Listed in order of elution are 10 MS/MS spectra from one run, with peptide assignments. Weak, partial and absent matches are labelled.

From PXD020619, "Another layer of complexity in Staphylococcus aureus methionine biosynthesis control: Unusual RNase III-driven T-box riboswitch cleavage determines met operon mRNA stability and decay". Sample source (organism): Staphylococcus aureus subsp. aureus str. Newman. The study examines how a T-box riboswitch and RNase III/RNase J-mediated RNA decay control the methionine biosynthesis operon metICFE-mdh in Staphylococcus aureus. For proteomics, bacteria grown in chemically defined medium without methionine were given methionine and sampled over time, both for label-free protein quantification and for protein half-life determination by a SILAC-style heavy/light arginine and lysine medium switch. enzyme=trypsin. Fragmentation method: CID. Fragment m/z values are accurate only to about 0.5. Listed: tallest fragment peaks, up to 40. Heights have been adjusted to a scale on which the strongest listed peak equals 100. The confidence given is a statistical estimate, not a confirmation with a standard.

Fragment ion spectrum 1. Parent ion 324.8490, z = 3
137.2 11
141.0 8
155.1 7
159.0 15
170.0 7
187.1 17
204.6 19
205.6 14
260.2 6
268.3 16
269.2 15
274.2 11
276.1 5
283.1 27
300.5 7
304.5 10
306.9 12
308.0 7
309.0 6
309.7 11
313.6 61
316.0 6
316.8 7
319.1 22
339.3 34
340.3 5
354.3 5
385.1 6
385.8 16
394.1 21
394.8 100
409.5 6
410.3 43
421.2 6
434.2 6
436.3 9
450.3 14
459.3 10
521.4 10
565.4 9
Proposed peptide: K(+8.01)EQER(+10.01)EK(+8.01)
Confidence: very low, 30%
Peak labels:
| m/z | ion |
|---|---|
| 137.2 | y1-H2O |
| 155.1 | y1 |
| 319.1 | parent-H2O+++ |
| 354.3 | y5++ |
| 394.1 | b3 |
| 450.3 | y3 |

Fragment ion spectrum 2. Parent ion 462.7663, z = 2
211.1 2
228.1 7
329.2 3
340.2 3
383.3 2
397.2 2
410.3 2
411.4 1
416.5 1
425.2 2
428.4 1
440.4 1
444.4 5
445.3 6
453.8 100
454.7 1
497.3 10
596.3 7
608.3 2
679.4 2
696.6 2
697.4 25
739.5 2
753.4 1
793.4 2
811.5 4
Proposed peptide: INTVGDAVK(+8.01)
Confidence: high, 99%
Formula: C33[13C]6H69N9[15N]2O14 | Monoisotopic mass: 923.5167 Da | Error: +1.4 ppm | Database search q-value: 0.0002 | From protein: Acyl carrier protein (acpP, A6QGD2)
Peak labels:
| m/z | ion |
|---|---|
| 228.1 | b2 |
| 329.2 | b3 |
| 340.2 | y7-H2O++ |
| 410.3 | b4-H2O |
| 453.8 | parent-H2O++ |
| 497.3 | y5 |
| 596.3 | y6 |
| 679.4 | y7-H2O |
| 697.4 | y7 |
| 811.5 | y8 |

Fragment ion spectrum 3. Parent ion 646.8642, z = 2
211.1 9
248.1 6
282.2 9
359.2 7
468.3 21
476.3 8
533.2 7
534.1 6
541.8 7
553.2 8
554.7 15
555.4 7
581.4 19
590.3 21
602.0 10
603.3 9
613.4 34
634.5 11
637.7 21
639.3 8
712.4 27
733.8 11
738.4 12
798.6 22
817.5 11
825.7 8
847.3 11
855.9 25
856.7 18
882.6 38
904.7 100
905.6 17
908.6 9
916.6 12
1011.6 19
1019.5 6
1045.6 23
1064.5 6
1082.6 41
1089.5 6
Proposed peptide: (+26.02)-IAAEGLVHVETK
Confidence: low, 55%
Peak labels:
| m/z | ion |
|---|---|
| 211.1 | b2 |
| 248.1 | y2 |
| 282.2 | b3 |
| 359.2 | y3-H2O |
| 468.3 | b5 |
| 476.3 | y4 |
| 541.8 | y10++ |
| 581.4 | b6 |
| 613.4 | y5 |
| 637.7 | parent-H2O++ |
| 712.4 | y6 |
| 817.5 | b8 |
| 825.7 | y7 |
| 882.6 | y8 |
| 916.6 | b9 |
| 1011.6 | y9 |
| 1045.6 | b10 |
| 1064.5 | y10-H2O |
| 1082.6 | y10 |

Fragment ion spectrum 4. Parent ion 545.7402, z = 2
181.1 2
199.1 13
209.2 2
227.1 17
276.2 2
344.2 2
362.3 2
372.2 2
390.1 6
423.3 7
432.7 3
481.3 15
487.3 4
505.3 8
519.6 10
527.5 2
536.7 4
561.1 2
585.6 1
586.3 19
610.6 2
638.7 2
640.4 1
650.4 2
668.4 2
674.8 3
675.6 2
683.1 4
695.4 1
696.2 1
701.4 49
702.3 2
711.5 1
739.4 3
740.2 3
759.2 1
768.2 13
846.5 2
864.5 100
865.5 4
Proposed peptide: (+26.02)-EAYDYFEK
Confidence: medium, 70%
Peak labels:
| m/z | ion |
|---|---|
| 199.1 | a2 |
| 209.2 | b2-H2O |
| 227.1 | b2 |
| 276.2 | y2 |
| 362.3 | a3 |
| 372.2 | b3-H2O |
| 390.1 | b3 |
| 423.3 | y3 |
| 432.7 | y6++ |
| 487.3 | b4-H2O |
| 505.3 | b4 |
| 586.3 | y4 |
| 650.4 | b5-H2O |
| 668.4 | b5 |
| 701.4 | y5 |
| 702.3 | y5 isotope |
| 846.5 | y6-H2O |
| 864.5 | y6 |
| 865.5 | y6 isotope |

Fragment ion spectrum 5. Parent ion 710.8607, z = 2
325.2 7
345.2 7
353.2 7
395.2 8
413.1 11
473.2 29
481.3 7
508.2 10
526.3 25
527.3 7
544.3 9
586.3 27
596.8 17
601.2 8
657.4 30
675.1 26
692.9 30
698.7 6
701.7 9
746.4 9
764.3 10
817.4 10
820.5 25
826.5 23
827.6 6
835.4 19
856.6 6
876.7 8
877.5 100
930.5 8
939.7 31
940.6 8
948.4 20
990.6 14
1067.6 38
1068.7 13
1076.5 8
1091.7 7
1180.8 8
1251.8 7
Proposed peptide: DITTLGYAIQC(+57.02)R(+10.01)
Confidence: high, 99%
Formula: C54[13C]6H99N13[15N]4O20S | Monoisotopic mass: 1419.7056 Da | Error: +0.9 ppm | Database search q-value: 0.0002 | From protein: Pyruvate carboxylase (pycA, A0A0H3JRU9)
Peak labels:
| m/z | ion |
|---|---|
| 345.2 | y2 |
| 413.1 | b4-H2O |
| 473.2 | y3 |
| 526.3 | b5-H2O |
| 527.3 | b5-H2O isotope |
| 544.3 | b5 |
| 586.3 | y4 |
| 596.8 | y10++ |
| 601.2 | b6 |
| 657.4 | y5 |
| 701.7 | parent-H2O++ |
| 746.4 | b7-H2O |
| 764.3 | b7 |
| 817.4 | b8-H2O |
| 820.5 | y6 |
| 835.4 | b8 |
| 877.5 | y7 |
| 930.5 | b9-H2O |
| 948.4 | b9 |
| 990.6 | y8 |
| 1076.5 | b10 |
| 1091.7 | y9 |

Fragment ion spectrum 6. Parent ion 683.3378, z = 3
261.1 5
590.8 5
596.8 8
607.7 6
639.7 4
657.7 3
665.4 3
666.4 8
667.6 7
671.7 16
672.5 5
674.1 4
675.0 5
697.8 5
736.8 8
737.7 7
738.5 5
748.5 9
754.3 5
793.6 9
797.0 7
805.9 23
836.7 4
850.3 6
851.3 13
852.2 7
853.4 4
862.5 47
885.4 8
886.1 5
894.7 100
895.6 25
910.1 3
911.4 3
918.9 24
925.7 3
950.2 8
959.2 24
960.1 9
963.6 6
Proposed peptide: MESDLMQHIIDLDEGK(+8.01)R(+10.01)
Confidence: high, 99%
Formula: C72[13C]12H140N18[15N]6O30S2 | Monoisotopic mass: 2046.9833 Da | Error: +4.0 ppm | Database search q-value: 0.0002 | From protein: Phosphoribosylamine--glycine ligase (purD, P65895)
Peak labels:
| m/z | ion |
|---|---|
| 261.1 | b2 |
| 596.8 | y15+++ |
| 671.7 | y11++ |
| 736.8 | y12++ |
| 793.6 | y13++ |
| 850.3 | y7 |
| 851.3 | y14++ |
| 894.7 | y15++ |
| 959.2 | y16++ |
| 963.6 | y8 |

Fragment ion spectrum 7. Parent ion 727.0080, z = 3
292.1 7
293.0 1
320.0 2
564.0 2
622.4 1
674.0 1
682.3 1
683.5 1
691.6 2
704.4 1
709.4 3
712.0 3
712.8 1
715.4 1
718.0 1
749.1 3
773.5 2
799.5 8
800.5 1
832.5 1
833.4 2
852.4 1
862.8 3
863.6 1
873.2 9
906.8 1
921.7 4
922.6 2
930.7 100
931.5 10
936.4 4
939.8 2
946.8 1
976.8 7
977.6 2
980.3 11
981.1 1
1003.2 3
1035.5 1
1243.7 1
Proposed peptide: (+57.02)-YVDFTDYEQVEKEITDK
Confidence: medium, 80%
Peak labels:
| m/z | ion |
|---|---|
| 292.1 | a2 |
| 691.6 | y11++ |
| 749.1 | y12++ |
| 799.5 | y13++ |
| 873.2 | y14++ |
| 921.7 | y15-H2O++ |
| 930.7 | y15++ |
| 980.3 | y16++ |

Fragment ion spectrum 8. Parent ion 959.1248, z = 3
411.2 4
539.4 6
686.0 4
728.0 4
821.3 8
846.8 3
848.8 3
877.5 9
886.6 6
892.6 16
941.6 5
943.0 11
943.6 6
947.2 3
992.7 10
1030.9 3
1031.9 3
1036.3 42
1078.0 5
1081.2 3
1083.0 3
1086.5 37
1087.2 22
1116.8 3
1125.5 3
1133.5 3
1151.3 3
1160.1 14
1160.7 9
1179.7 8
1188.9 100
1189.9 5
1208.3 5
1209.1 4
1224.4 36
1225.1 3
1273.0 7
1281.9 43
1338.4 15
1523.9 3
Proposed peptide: EAIDAGFTSVMIDASHSPFEENVATTK(+8.01)
Confidence: fairly high, 90%
Formula: C118[13C]6H191N29[15N]2O45S | Monoisotopic mass: 2874.3473 Da | Error: +1.8 ppm | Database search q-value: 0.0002 | From protein: Fructose-bisphosphate aldolase (fba, P67477)
Peak labels:
| m/z | ion |
|---|---|
| 728.0 | y13++ |
| 821.3 | y15++ |
| 877.5 | y16++ |
| 892.6 | b9 or y25+++ |
| 943.0 | y17++ |
| 992.7 | y18++ |
| 1036.3 | y19++ |
| 1086.5 | y20++ |
| 1125.5 | y10-H2O |
| 1160.1 | y21++ |
| 1179.7 | y22-H2O++ |
| 1188.9 | y22++ |
| 1224.4 | y23++ |
| 1281.9 | y24++ |
| 1338.4 | y25++ |

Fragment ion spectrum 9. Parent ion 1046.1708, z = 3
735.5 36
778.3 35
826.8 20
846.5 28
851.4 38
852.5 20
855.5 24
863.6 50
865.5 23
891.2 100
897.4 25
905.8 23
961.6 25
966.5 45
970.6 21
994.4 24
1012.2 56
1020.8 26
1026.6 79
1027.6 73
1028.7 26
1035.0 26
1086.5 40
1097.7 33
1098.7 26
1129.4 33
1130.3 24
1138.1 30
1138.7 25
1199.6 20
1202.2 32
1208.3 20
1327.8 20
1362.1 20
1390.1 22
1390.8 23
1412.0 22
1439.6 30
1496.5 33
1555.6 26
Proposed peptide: (+57.02)-GKENAFFDPNTEMGLTETAYQFTAGVLK
Confidence: very low, 35%
Peak labels:
| m/z | ion |
|---|---|
| 735.5 | y7 |
| 846.5 | y8-NH3 or b15-NH3++ |
| 851.4 | b7 |
| 852.5 | b7 isotope |
| 863.6 | y8 |
| 865.5 | y16++ |
| 905.8 | b16++ |
| 966.5 | b8 |
| 1020.8 | b18++ |
| 1026.6 | y9 |
| 1097.7 | y10 |
| 1098.7 | y10 isotope |
| 1208.3 | y22-H2O++ |
| 1327.8 | y12 |
| 1390.1 | b25++ |

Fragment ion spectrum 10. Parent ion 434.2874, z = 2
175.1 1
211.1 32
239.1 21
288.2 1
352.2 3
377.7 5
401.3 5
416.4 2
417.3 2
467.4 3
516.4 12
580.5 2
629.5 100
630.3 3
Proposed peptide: (+26.02)-LVLDLIR
Confidence: medium, 70%
Peak labels:
| m/z | ion |
|---|---|
| 175.1 | y1 |
| 211.1 | a2 |
| 239.1 | b2 |
| 288.2 | y2 |
| 352.2 | b3 |
| 401.3 | y3 |
| 467.4 | b4 |
| 516.4 | y4 |
| 580.5 | b5 |
| 629.5 | y5 |
| 630.3 | y5 isotope |